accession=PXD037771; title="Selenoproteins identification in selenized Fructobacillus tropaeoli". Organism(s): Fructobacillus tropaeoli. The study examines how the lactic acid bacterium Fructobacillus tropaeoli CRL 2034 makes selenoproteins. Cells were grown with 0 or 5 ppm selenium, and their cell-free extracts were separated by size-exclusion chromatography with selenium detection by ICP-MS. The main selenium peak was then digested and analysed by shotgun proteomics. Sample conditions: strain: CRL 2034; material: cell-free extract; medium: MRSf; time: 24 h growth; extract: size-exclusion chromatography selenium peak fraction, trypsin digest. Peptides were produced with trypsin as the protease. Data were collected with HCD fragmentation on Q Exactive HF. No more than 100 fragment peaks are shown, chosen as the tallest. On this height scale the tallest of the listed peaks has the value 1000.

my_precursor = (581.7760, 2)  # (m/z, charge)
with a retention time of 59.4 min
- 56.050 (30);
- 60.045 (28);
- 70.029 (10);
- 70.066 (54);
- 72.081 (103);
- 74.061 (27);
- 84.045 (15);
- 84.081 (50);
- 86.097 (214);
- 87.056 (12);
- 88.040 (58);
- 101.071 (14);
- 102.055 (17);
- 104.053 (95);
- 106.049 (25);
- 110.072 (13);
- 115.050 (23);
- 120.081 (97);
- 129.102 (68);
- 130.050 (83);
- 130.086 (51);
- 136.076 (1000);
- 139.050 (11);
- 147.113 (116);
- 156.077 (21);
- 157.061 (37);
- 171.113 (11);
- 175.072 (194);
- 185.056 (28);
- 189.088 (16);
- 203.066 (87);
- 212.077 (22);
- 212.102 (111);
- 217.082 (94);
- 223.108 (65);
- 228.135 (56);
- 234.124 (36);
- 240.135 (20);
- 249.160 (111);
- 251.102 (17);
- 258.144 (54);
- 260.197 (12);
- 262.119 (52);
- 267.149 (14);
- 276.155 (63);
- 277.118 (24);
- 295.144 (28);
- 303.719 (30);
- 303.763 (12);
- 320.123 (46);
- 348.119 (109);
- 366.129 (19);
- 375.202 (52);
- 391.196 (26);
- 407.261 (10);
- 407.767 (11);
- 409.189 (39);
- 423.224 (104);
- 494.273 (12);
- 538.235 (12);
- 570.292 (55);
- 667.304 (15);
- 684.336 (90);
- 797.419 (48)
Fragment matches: 147.11 y1; 276.16 y2; 423.22 y3; 570.29 y4; 684.34 y5; 797.42 y6; 203.07 b2; 366.13 b3; 129.10 y1-H2O; 130.09 y1-NH3; 258.14 y2-H2O; 667.30 y5-NH3; 185.06 b2-H2O; 348.12 b3-H2O; 88.04 a1; 175.07 a2; 223.11 int. SY-CO; 228.14 int. LN; 234.12 int. NF-CO; 251.10 int. SY; 262.12 int. NF; 267.15 int. FF-CO; 277.12 int. FE; 295.14 int. FF; 375.20 int. LNF; 391.20 int. YLN; 409.19 int. NFF; 60.05 imm(S); 84.05 imm(E-H2O); 84.08 imm(K-NH3); 86.10 imm(L/I); 87.06 imm(N); 102.06 imm(E); 120.08 imm(F); 136.08 imm(Y)
Suggested sequence: DSYLNFFEK (99%)
Theoretical neutral mass: 1161.5342 Da
Precursor mass error: +2.8 ppm
Backbone bonds with an ion: 7 of 8
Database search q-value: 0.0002
Protein's organism: Fructobacillus tropaeoli
Residues whose order the peaks leave open: D1-S2